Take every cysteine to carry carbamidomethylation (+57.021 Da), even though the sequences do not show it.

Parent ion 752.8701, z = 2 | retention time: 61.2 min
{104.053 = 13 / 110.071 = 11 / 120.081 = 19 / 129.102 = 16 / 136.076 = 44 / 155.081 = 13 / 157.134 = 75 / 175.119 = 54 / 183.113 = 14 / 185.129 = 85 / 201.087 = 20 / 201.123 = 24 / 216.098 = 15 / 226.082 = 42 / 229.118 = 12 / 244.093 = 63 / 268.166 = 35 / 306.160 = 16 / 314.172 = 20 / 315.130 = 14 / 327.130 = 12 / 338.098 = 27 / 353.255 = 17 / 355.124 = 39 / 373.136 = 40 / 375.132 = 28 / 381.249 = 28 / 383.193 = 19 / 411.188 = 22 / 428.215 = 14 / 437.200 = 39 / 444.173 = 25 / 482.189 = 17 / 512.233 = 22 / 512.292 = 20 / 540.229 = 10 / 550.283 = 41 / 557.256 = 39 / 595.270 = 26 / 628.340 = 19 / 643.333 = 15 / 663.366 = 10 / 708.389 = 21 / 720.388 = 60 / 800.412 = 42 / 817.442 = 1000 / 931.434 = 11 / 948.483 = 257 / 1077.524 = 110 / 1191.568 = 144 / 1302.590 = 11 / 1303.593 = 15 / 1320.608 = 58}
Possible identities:
- LAENEMPGLIMMR, probability 0.99
Mods: none
Chemical formula: C63H109N17O19S3
Calculated mass: 1503.7248 Da
Backbone bonds with an ion: 11 of 12
Protein match: Adenosylhomocysteinase (G4LX03)
Location: 23-35
Organism: Schistosoma mansoni
Precursor neutral mass: 1503.726 Da
Residues the ladder does not order: L1-A2
What each peak is:
y7 817.442
y8 948.483
y10 1191.568
y9 1077.524
b2 185.129
a2 157.134
int. EN 244.093
y6 720.388
y11 1320.608
y1 175.119
int. EN-H2O 226.082
y7-NH3 800.412
y4 550.283
int. ENE 373.136
int. ENE-H2O 355.124
y3 437.200
b5 557.256
int. PGL 268.166
int. PGLI 381.249
int. NEM 375.132
int. AENE 444.173
b4-NH3 411.188
int. AE 201.087
int. PGLIM 512.292
b3 314.172
y2 306.160
int. PGLIMM 643.333
int. EN-CO 216.098
y11-NH3 1303.593
int. AEN 315.130
b4 428.215
imm. M 104.053
int. PG 155.081
y11-H2O 1302.590
b5-NH3 540.229
y5 663.366

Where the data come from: The analysed material came from Schistosoma mansoni. Experimental condition: material: esophageal fragment; time: adult, 45 days after mouse infection. The digestion used trypsin.